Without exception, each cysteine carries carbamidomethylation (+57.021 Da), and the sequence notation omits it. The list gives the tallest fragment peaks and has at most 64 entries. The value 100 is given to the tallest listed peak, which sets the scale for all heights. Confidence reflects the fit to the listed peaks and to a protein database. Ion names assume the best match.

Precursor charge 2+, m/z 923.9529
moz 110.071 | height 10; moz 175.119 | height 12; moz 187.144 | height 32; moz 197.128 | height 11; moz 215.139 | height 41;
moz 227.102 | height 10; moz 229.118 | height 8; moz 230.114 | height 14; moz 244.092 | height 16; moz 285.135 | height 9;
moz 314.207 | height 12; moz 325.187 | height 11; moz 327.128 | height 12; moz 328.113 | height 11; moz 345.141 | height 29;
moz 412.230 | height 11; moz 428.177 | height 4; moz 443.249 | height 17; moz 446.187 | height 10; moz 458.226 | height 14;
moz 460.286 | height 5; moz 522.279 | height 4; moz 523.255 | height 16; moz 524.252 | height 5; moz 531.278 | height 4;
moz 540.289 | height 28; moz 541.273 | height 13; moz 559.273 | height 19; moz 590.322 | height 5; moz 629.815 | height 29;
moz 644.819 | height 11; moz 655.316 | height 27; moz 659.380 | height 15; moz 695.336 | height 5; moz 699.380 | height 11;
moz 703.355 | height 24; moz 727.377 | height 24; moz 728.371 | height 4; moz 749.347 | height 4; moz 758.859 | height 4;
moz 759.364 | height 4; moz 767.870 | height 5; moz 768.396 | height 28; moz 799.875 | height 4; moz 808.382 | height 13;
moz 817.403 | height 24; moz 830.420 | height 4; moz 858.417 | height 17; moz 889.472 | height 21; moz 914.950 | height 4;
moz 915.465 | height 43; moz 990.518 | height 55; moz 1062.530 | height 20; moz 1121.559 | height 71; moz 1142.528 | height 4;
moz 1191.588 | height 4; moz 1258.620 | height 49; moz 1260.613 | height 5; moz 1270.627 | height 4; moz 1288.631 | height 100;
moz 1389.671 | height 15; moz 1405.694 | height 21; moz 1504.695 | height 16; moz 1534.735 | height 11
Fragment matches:
y4 412.23
y5 540.29
y6 655.32
y7 768.40
y8 915.47
y9 1062.53
y10 1191.59
y11 1288.63
y11^2+ 644.82
y12 1389.67
y12^2+ 695.34
y13 1504.70
b2 215.14
b4 458.23
b5 559.27
y5-17 523.26
y11-18 1270.63
y14-17^2+ 808.38
y15-18^2+ 858.42
b2-18 197.13
b3-18 325.19
a2 187.14
a5 531.28
precursor-18^2+ 914.95
internal PE 227.10
internal ID 229.12
internal TQ 230.11
internal QD 244.09
internal TQD-18 327.13
internal TQD 345.14
internal TQDT 446.19
internal PEFFID 749.35
imm. H 110.07
Rank 1: LTQDTPEFFIDQGHAK - 0.99
Modifications: none | Formula: C83H123N21O27 | Calculated monoisotopic mass: 1845.8897 Da | Precursor mass error: +0.8 ppm | Matched intensity: 55% | Organism: Homo sapiens
Another precursor seems to contribute: TIVEFHMTTEAQATIR (2+, m/z 924.47): y1 175.12, b3 314.21, b4 443.25, y4 460.29, b5 590.32, y6 659.38, b6 727.38, y8 889.47, y9 990.52, y10 1121.56, y11 1258.62, y12 1405.69, y13 1534.74

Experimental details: Sample species: Homo sapiens. The spectra were recorded with HCD fragmentation.